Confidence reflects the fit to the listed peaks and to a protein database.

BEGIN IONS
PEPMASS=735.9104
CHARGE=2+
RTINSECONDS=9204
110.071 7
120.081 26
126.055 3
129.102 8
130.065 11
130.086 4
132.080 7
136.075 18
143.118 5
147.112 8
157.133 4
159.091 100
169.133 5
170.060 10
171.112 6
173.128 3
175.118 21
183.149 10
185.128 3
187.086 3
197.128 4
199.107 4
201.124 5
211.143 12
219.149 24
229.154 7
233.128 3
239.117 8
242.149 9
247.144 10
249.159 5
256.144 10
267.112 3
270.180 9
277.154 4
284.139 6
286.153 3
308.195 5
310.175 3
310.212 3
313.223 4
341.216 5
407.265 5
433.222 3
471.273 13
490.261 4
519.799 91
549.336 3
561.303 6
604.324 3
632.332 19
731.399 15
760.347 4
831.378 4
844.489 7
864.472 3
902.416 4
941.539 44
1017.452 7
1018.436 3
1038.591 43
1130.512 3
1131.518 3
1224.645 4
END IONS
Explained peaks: 175.118 -> y1 +R, 490.261 -> y4 +ISD, 561.303 -> y5 +A, 632.332 -> y6 +A, 731.399 -> y7 +V, 844.489 -> y8 +L, 941.539 -> y9 +P, 471.273 -> y9^2, 1038.591 -> y10 +P, 519.799 -> y10^2, 247.144 -> b2 +FV, 433.222 -> b3 +W, 604.324 -> y11-NH3^2, 219.149 -> a2, 143.118 -> internal VA-CO, 157.133 -> internal AI-CO, 171.112 -> internal VA, 173.128 -> internal IS-CO, 183.149 -> internal PL-CO, 185.128 -> internal AI, 201.124 -> internal IS, 211.143 -> internal PL, 242.149 -> internal VAA, 256.144 -> internal WP-CO, 284.139 -> internal WP, 286.153 -> internal VW, 308.195 -> internal PPL, 310.212 -> internal PLV, 407.265 -> internal PPLV, 549.336 -> internal PPLVAA, 120.081 -> imm. F, 159.091 -> imm. W
Leading candidate: FVWPPLVAAISDR (confident, 99%)
Mods: none
Share of listed intensity explained: 75%
Bond coverage: 9 of 12
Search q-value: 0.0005
Measured neutral mass: 1469.806 Da
Order not fixed by the main ion series: F1-V2, I10-D12

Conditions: The proteins were cleaved with trypsin. Fragmentation: HCD; instrument: Q Exactive.